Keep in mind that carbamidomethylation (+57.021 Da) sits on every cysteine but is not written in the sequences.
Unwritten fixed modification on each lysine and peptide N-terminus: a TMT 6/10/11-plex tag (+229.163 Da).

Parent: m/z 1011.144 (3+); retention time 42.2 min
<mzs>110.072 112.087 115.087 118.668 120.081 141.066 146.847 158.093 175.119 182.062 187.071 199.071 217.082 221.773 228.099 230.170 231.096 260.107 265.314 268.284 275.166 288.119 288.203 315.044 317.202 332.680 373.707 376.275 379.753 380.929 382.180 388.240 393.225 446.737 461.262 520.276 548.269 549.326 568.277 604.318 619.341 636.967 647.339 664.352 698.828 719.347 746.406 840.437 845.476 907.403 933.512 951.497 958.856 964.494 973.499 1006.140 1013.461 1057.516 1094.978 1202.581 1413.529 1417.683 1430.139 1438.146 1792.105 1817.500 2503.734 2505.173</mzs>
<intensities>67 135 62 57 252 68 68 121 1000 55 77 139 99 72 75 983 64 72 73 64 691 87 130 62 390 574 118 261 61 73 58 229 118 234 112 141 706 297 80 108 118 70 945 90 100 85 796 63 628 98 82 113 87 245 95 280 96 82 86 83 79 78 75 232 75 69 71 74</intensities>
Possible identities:
  SACVVVSGTESEAESSSGGELDDAFRR (prob. 0.90)
Modifications: only the fixed ones
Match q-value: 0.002
Protein match: Obscurin (Obscn, A2AAJ9)
Position in protein: 5932-5958
Protein's organism: Mus musculus
Neutral mass: 3030.410 Da
Stretches of unproven order: S7-E14, G18-E20, L21-D22, A24-R26
Fragment assignments: y1 (175.119) | y4 (549.326) | y4²⁺ (275.166) | y5 (664.352) | y5²⁺ (332.680) | y7²⁺ (446.737) | y10²⁺ (568.277) | y13²⁺ (698.828) | b1 (317.202) | b2 (388.240) | b3 (548.269) | b4 (647.339) | b5 (746.406) | b6 (845.476) | y1-NH3 (158.093) | y3-NH3 (461.262) | b12-H2O (1417.683) | a3 (520.276) | a4 (619.341) | int GE (187.071) | int ES-H2O (199.071) | int ES (217.082) | int TE (231.096) | int CV (260.107) | int GTE (288.119) | imm. R-NH3 (112.087) | imm. F (120.081) | whole tag (230.170)

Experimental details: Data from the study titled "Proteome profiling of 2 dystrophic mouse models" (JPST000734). The sample comes from Mus musculus. Sample conditions: strain: C57BL/6 background; material: tibialis anterior muscle; health: mixed: healthy and Duchenne muscular dystrophy models; time: 80 weeks of age; multiplexed genotypes: wild type, mdx, mdx52 (3 mice each); fraction: IEF fraction 22. The peptides come from proteins digested with trypsin. Acquired on Q Exactive with HCD.